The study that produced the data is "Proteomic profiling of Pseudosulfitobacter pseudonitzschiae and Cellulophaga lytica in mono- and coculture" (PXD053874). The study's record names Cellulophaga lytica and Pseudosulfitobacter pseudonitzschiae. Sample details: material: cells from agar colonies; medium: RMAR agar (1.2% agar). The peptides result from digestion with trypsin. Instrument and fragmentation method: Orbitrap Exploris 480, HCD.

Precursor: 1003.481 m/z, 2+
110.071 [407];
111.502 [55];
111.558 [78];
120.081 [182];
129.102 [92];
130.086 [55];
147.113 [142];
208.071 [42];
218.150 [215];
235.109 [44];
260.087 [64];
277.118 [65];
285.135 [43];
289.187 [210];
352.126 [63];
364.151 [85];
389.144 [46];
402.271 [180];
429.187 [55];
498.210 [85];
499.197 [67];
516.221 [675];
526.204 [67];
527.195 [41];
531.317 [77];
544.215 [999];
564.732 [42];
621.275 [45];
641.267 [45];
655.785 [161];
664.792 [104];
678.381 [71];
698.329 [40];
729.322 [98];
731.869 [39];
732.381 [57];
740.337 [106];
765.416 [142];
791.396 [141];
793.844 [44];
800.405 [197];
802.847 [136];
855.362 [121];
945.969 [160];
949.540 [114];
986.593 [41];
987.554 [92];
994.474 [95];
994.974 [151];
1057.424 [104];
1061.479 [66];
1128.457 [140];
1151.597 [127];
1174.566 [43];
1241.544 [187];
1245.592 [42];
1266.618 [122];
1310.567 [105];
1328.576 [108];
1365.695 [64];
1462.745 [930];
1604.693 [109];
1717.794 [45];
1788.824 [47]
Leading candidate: DGSFHPVDSDALSFELAAK 99%
PTMs: none | Monoisotopic mass: 2004.9429 Da | Backbone bonds with an ion: 16 of 18 | Species: Cellulophaga lytica
Fragment matches: y1 147.113; y2 218.150; y3 289.187; y4 402.271; y5 531.317; y6 678.381; y7 765.416; y9 949.540; y11 1151.597; y12 1266.618; y13 1365.695; y14 1462.745; y14 2+ 731.869; y15 2+ 800.405; y18 2+ 945.969; b3 260.087; b5 544.215; b6 641.267; b7 740.337; b8 855.362; b10 1057.424; b11 1128.457; b11 2+ 564.732; b12 1241.544; b12 2+ 621.275; b13 1328.576; b13 2+ 664.792; b15 1604.693; b15 2+ 802.847; b16 1717.794; b17 1788.824; y1-H2O 129.102; y1-NH3 130.086; y15-H2O 2+ 791.396; b4-H2O 389.144; b5-H2O 526.204; b13-H2O 1310.567; b13-H2O 2+ 655.785; b14-H2O 2+ 729.322; b15-H2O 2+ 793.844; a5 516.221; prec-H2O 2+ 994.474; prec-NH3 2+ 994.974; int(SF) 235.109; int(FE) 277.118; int(FH) 285.135; int(SFE) 364.151; int(GSFH) 429.187; Imm-H 110.071; Imm-F 120.081